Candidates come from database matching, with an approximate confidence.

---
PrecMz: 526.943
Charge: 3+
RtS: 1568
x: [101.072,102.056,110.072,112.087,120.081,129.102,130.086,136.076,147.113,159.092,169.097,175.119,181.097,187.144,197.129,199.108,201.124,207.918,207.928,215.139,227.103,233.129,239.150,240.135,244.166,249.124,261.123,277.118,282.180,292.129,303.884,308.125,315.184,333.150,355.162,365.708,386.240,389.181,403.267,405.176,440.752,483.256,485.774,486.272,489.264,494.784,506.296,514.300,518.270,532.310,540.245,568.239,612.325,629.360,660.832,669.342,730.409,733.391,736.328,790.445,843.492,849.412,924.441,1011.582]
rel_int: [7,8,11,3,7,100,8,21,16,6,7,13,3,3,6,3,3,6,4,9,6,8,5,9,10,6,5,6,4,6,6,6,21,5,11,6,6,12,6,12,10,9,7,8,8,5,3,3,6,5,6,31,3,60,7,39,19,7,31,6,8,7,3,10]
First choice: P(+15.99)YQYPALTPEQKK
Reliability: strong
Elemental formula: C73H111N17O22
Matched intensity: 73%
Source protein: Fructose-bisphosphate aldolase A (ALDOA, P04075)
Protein positions: 2-14
Protein's organism: Homo sapiens
Neutral mass: 1577.807 Da
Residues the ladder does not order: P5-A6, Q11-K12
Explained peaks:
ion	m/z
Imm-Q	101.072
Imm-E	102.056
y1-H2O	129.102
y1-NH3	130.086
Imm-Y	136.076
y1	147.113
PA internal	169.097
TP-H2O internal	181.097
LT-CO internal	187.144
LT-H2O internal	197.129
TP internal	199.108
LT internal	215.139
PE internal	227.103
YP-CO internal	233.129
a2	249.124
YP internal	261.123
b2	277.118
PAL internal	282.180
YQ internal	292.129
y5++	315.184
PEQ internal	355.162
y6++	365.708
y3-NH3	386.240
QYP internal	389.181
y3	403.267
b3	405.176
PEQK internal	483.256
y12+++	489.264
y9++	506.296
y4-H2O	514.300
y4	532.310
a4	540.245
b4	568.239
y5	629.360
y6	730.409
y12++	733.391
b6	736.328
y7	843.492
b7	849.412
y9	1011.582

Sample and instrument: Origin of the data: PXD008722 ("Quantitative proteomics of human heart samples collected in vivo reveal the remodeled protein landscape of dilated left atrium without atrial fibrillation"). Sample organism: Homo sapiens. The sample: material: right atrium biopsy; clinical group: mitral valve regurgitation; fraction: 7. Digestion enzyme: trypsin. Precursors were fragmented using HCD; instrument: Q Exactive.